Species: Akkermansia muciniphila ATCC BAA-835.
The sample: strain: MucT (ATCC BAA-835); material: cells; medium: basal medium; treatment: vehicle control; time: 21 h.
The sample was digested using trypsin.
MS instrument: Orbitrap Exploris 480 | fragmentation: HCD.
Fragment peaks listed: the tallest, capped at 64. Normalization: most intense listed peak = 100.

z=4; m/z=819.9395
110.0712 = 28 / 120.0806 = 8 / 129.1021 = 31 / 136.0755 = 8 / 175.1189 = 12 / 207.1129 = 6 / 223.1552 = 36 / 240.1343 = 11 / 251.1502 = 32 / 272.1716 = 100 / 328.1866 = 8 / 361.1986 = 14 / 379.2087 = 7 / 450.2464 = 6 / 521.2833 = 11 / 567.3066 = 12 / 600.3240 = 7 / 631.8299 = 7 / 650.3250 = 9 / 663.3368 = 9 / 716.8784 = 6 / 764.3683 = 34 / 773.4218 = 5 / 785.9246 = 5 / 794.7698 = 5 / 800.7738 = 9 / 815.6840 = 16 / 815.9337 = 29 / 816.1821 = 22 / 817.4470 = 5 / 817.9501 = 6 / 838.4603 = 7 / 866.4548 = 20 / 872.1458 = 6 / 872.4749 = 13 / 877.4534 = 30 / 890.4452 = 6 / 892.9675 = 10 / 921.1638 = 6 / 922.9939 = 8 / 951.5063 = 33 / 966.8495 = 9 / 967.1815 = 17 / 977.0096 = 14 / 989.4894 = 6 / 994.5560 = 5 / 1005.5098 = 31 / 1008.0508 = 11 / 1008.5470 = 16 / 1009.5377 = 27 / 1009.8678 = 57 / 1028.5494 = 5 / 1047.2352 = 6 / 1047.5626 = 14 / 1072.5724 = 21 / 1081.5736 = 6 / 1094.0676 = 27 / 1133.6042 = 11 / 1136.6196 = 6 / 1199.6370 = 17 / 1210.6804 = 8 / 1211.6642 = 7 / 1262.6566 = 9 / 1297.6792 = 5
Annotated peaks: 110.0712 = immonium H | 120.0806 = immonium F | 175.1189 = y_1 | 223.1552 = a_2 | 251.1502 = b_2 | 361.1986 = b_3-H2O | 379.2087 = b_3 | 450.2464 = y_3 | 521.2833 = y_4 | 567.3066 = y_9^2 | 631.8299 = y_10^2 | 650.3250 = y_5 | 663.3368 = b_5 | 716.8784 = y_12^2 | 764.3683 = y_6 | 773.4218 = y_13^2 | 800.7738 = b_20^3 | 815.6840 = p-NH3^4 | 815.9337 = p-NH3^4 isotope | 816.1821 = p-NH3^4 2nd isotope | 838.4603 = b_21^3 | 866.4548 = b_14^2 | 872.1458 = y_22^3 | 872.4749 = y_22^3 isotope | 877.4534 = y_7 | 921.1638 = y_23^3 | 922.9939 = b_15^2 | 951.5063 = b_16^2 | 966.8495 = y_24^3 | 967.1815 = y_24^3 isotope | 1005.5098 = y_8 | 1008.0508 = b_17^2 | 1008.5470 = b_17^2 isotope | 1009.5377 = y_25^3 | 1009.8678 = y_25^3 isotope | 1047.2352 = y_26^3 | 1047.5626 = y_26^3 isotope | 1072.5724 = b_18^2 | 1133.6042 = y_9 | 1136.6196 = b_19^2 | 1262.6566 = y_10
First choice: HIQHFPVRTPIFEELGIEKQINEAFQR, 99%
Molecular formula: C150H230N42O41 | Share of listed intensity explained: 69% | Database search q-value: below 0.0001 | Source protein: Ribonuclease G (Amuc_0541, B2UP09) | Location: 268-294 | Taxon: Akkermansia muciniphila | Precursor neutral mass: 3275.729 Da | Residues the ladder does not order: P6-E14, F25-Q26